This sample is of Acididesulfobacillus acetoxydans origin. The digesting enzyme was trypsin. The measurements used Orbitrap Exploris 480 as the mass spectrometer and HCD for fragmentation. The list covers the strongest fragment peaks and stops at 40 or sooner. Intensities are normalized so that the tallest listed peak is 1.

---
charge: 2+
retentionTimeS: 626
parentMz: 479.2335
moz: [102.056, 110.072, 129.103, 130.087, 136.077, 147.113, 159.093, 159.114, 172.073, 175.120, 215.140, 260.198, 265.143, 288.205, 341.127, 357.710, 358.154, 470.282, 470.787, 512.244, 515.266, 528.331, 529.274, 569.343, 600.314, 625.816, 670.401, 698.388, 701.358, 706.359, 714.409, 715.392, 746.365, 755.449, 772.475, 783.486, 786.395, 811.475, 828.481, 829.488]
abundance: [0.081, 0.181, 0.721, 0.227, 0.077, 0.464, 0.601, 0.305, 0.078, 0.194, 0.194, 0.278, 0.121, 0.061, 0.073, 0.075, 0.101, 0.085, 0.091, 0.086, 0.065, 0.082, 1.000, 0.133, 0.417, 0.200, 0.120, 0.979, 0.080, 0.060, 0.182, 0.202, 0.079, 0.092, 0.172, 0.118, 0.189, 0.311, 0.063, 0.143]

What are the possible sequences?
GNWAPQER
ID confidence: almost certain, 99%
Alternatives: none

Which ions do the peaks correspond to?
102.056 (imm(E)), 159.093 (imm(W)), 172.073 (b2), 175.120 (y1), 265.143 (y4^2), 341.127 (b3-NH3), 358.154 (b3), 529.274 (y4), 600.314 (y5), 786.395 (y6)

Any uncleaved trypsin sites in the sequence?
No, none.